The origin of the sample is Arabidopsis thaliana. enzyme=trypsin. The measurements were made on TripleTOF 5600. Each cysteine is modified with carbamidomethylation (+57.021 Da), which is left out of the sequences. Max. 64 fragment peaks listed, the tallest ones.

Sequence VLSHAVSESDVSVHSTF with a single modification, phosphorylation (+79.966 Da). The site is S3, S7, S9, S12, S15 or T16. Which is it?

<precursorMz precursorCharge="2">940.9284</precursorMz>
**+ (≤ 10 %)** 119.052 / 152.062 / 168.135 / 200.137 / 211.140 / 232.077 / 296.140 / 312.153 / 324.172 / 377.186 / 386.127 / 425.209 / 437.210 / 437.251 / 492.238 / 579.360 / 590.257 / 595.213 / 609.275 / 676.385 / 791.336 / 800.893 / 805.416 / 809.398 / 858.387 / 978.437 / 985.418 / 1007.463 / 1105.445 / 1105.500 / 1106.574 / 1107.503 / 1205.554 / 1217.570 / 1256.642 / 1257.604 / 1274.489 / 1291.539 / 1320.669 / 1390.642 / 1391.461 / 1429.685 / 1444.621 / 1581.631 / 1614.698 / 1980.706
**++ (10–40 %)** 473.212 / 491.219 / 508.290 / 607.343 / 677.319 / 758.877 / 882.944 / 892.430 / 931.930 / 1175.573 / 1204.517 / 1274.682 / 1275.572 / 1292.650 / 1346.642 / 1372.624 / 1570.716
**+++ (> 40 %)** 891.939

With the modification at S7, the peptide reads VLSHAVS(ph)ESDVSVHSTF. The evidence from y9 at 978.437 and y10 at 1107.503 fits S7 and not S9. Ion(s) b4 at 437.251, b5 at 508.290 and b6 at 607.343: match for S7, no match for S3. On the basis of y6 at 677.319, y9 at 978.437 and b11 at 1204.517, the site that fits is S7, not S12.

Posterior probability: 0.95
Ions assigned: y4 at 491.219, y6 at 677.319, y9 at 978.437, y10 at 1107.503, y11 at 1274.489, y13 at 1444.621, y14 at 1581.631, y14(2+) at 791.336, b4 at 437.251, b5 at 508.290, b6 at 607.343, b10 at 1105.445, b11 at 1204.517, b12 at 1291.539, b13 at 1390.642, b15 at 1614.698, b16(2+) at 858.387, y4-H2O at 473.212, y8-H2O(2+) at 437.210, y12-H3PO4 at 1275.572, y13-H3PO4 at 1346.642, y15-H3PO4 at 1570.716, b7-H3PO4 at 676.385, b8-H3PO4 at 805.416, b10-H3PO4 at 1007.463, b13-H3PO4 at 1292.650, b13-H2O at 1372.624, b14-H3PO4 at 1429.685, b15-H3PO4(2+) at 758.877, b16-H3PO4(2+) at 809.398, a6 at 579.360, parent-H3PO4(2+) at 891.939, parent-H2O(2+) at 931.930, int. VHST at 425.209